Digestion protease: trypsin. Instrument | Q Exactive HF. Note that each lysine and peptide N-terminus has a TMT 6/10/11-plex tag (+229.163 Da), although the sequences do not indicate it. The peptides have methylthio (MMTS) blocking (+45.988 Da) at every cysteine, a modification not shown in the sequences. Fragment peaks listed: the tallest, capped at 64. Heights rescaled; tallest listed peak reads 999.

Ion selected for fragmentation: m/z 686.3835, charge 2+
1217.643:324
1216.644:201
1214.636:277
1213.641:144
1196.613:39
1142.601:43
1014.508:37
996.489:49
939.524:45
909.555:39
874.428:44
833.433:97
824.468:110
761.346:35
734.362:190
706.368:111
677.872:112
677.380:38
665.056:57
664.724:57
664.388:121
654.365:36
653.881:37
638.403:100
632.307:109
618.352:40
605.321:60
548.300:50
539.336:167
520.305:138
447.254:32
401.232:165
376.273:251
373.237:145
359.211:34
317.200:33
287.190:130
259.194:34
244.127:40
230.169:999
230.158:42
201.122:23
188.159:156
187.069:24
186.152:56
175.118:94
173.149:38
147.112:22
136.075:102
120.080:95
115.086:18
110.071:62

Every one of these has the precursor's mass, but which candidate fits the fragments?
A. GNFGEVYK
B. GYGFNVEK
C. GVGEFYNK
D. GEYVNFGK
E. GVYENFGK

A = GNFGEVYK. A count of matched b and y ions gives 11 for A, 3 for B, 3 for C, 3 for D and 3 for E.

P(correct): 99%
Matched peaks: 230.17 [cleaved tag]; 376.27 [y1]; 734.36 [b5]; 539.34 [y2]; 401.23 [b2]; 373.24 [a2]; 520.31 [a3]; 287.19 [b1]; 677.87 [parent-NH3 2+]; 706.37 [a5]; 824.47 [y5]; 136.08 [immonium Y]; 638.40 [y3]; 833.43 [b6]; 120.08 [immonium F]; 605.32 [b4]; 548.30 [b3]; 996.49 [b7]; 677.38 [parent-H2O 2+]; 259.19 [a1]